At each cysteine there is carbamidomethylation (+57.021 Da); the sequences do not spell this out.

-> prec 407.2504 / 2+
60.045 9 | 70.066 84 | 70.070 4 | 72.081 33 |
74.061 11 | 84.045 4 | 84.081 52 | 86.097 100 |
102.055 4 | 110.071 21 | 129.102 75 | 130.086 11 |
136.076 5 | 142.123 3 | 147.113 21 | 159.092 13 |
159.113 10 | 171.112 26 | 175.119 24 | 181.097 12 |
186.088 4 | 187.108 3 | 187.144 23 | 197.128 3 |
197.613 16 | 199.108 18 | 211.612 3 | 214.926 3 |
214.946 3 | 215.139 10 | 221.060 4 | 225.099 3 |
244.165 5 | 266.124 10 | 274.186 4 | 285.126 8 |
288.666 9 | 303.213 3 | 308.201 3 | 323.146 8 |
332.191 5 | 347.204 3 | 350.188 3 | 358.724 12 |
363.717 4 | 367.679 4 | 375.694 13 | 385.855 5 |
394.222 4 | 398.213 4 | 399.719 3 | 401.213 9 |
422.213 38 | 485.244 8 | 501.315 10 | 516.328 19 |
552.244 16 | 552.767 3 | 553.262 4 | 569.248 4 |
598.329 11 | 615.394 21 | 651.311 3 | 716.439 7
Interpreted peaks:
| m/z | ion |
|---|---|
| 175.12 | y1 |
| 303.21 | y2 |
| 516.33 | y4 |
| 615.39 | y5 |
| 308.20 | y5++ |
| 716.44 | y6 |
| 358.72 | y6++ |
| 199.11 | b2 |
| 181.10 | b2-H2O |
| 171.11 | a2 |
| 70.07 | imm(P) |
| 72.08 | imm(V) |
| 74.06 | imm(T) |
| 84.08 | imm(K-NH3) |
First choice: PTVNVKR (prob. 95%)
Modified residues: none; Bond coverage: 5 of 6; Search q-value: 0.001; Protein's organism: Nasonia vitripennis; Neutral mass: 812.486 Da

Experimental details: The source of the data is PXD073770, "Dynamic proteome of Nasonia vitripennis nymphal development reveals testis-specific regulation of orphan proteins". The biological material was derived from Nasonia vitripennis. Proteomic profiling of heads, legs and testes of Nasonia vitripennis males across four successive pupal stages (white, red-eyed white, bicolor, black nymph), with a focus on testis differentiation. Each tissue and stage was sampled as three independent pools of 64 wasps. Protein cleavage by trypsin. Tandem mass spectra were obtained on Q Exactive HF.